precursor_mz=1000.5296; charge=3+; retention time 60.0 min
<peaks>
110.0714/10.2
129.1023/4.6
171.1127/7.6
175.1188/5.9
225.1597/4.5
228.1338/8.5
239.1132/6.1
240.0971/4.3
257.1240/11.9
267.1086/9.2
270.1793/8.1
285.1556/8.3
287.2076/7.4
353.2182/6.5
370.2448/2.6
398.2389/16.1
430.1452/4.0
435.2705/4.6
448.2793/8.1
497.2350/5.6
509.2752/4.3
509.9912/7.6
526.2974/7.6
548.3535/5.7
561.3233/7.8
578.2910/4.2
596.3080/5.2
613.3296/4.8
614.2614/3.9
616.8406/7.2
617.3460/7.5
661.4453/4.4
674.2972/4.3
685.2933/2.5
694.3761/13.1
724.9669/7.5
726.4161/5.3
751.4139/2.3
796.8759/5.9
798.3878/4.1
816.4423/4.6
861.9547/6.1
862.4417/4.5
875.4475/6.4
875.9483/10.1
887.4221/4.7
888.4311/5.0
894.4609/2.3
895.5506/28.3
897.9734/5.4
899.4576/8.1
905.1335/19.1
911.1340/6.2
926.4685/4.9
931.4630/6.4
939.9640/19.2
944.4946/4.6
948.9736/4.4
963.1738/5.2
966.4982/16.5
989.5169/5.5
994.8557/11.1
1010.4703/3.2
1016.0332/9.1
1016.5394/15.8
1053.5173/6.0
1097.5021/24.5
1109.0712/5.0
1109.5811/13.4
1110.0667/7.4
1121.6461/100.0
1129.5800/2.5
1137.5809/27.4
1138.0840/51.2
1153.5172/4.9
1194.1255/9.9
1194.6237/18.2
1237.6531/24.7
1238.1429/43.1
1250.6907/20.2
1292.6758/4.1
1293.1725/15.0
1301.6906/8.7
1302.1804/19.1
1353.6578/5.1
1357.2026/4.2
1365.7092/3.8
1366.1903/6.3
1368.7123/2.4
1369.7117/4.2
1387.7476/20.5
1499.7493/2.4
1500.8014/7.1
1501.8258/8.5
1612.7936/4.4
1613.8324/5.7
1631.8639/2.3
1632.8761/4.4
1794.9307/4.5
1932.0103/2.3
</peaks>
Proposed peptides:
1) LGVQQSLGWVHYMIHEPEPHILLFR, probability 0.99
PTMs: none | Formula: C141H211N37O34S | Calculated mass: 2998.5640 Da | Error: +1.0 ppm | Intensity explained: 66% | Backbone bonds with an ion: 20 of 24 | Organism: Homo sapiens | Measured neutral mass: 2998.567 Da | Order not shown by the fragments: L1-G2, P17-E18, P19-H20, L23-F24
Ions assigned: {"y1": 175.1188, "y3": 435.2705, "y4": 548.3535, "y5": 661.4453, "y7": 895.5506, "y7 2+": 448.2793, "y9": 1121.6461, "y9 2+": 561.3233, "y10": 1250.6907, "y11": 1387.7476, "y11 2+": 694.3761, "y13": 1631.8639, "y13 2+": 816.4423, "y14": 1794.9307, "y14 2+": 897.9734, "y15": 1932.0103, "y15 2+": 966.4982, "y16 2+": 1016.0332, "y17 2+": 1109.0712, "y18 2+": 1137.5809, "y19 2+": 1194.1255, "y20 2+": 1237.6531, "y21 2+": 1301.6906, "y22 2+": 1365.7092, "b2": 171.1127, "b3": 270.1793, "b4": 398.2389, "b5": 526.2974, "b6": 613.3296, "b7": 726.4161, "b12": 1368.7123, "b13": 1499.7493, "b15 2+": 875.4475, "b16 2+": 939.9640, "y10-H2O 2+": 616.8406, "y21-H2O 2+": 1292.6758, "y21-NH3 2+": 1293.1725, "y22-NH3 2+": 1357.2026, "b5-NH3": 509.2752, "b6-NH3": 596.3080, "b16-NH3 2+": 931.4630, "a4": 370.2448, "precursor-NH3 3+": 994.8557, "int. VQ": 228.1338, "int. HE-CO": 239.1132, "int. QQ": 257.1240, "int. HE": 267.1086, "int. GVQ": 285.1556, "immonium H": 110.0714, "y10-H2O 2+ iso1": 617.3460, "b15 2+ iso1": 875.9483, "y16 2+ iso1": 1016.5394, "y18 2+ iso1": 1138.0840, "y19 2+ iso1": 1194.6237, "y13 iso1": 1632.8761}

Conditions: Derived from Homo sapiens. The proteins underwent trypsin digestion. Tandem mass spectra were obtained by HCD.